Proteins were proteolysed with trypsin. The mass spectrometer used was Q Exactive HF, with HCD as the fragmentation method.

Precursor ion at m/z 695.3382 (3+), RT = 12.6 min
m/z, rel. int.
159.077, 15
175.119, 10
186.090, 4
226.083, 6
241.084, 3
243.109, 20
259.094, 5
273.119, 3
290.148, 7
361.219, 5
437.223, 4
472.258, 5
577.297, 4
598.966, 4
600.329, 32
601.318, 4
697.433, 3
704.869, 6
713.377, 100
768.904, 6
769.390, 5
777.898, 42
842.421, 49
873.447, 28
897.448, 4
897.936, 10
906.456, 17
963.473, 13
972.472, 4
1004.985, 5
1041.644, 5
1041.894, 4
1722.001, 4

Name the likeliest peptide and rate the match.
1) SANQEEPEARVPAQSESVR	0.99

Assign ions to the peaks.
b2+ at 159.077; y1+ at 175.119; internal AN at 186.090; internal EE-H2O at 241.084; internal NQ at 243.109; internal EE at 259.094; b3+ at 273.119; y3+ at 361.219; y8++ at 437.223; y4-H2O+ at 472.258; y5+ at 577.297; y11++ at 600.329; y13-NH3++ at 704.869; y13++ at 713.377; y14-H2O++ at 768.904; y14-NH3++ at 769.390; y14++ at 777.898; y15++ at 842.421; y8+ at 873.447; y16-H2O++ at 897.448; y16-NH3++ at 897.936; y16++ at 906.456; y17++ at 963.473